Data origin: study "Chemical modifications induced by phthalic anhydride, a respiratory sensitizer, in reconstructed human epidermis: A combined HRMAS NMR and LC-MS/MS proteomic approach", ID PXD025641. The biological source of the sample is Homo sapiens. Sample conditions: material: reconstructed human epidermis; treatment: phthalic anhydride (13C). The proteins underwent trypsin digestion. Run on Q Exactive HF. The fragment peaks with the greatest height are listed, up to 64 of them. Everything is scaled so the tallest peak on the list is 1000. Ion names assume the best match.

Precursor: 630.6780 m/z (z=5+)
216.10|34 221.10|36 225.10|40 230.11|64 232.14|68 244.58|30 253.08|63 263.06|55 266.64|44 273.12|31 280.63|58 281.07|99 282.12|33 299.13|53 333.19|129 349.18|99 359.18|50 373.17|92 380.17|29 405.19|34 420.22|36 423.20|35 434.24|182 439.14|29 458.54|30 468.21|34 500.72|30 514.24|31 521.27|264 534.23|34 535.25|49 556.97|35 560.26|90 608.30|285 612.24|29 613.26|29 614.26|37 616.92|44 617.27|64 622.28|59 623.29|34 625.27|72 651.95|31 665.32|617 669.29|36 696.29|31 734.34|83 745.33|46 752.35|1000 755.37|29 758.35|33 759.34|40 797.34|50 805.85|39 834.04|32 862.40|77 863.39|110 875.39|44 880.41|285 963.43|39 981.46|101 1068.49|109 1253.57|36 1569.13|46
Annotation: internal SQ 216.10 | b2 221.10 | internal HS 225.10 | internal QT 230.11 | y2 232.14 | internal QSG 273.12 | b5²⁺ 280.63 | internal SGH 282.12 | y3 333.19 | b7²⁺ 373.17 | internal GHGQ 380.17 | b4-H2O 405.19 | b4 423.20 | y4 434.24 | b10-H2O²⁺ 500.72 | y5 521.27 | b5 560.26 | y6 608.30 | b6 617.27 | b20³⁺ 651.95 | y7 665.32 | y8-H2O 734.34 | b7 745.33 | y8 752.35 | y16-NH3²⁺ 759.34 | y9-H2O 862.40 | y9-NH3 863.39 | y18²⁺ 875.39 | y9 880.41 | y20-H2O²⁺ 963.43 | y10 981.46 | y11 1068.49 | y13 1253.57
Peptide call: (+26)-HGTTHGQTGDTSGHSQSGHGQSTQSGSSTTGR [fairly high]
Modifications: an acetaldehyde adduct on the N-terminus; Theoretical neutral mass: 3148.3539 Da; Error: -0.1 ppm; Cleavages seen: 18 of 31; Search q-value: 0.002; From protein: Filaggrin-2 (FLG2, Q5D862); Measured neutral mass: 3148.354 Da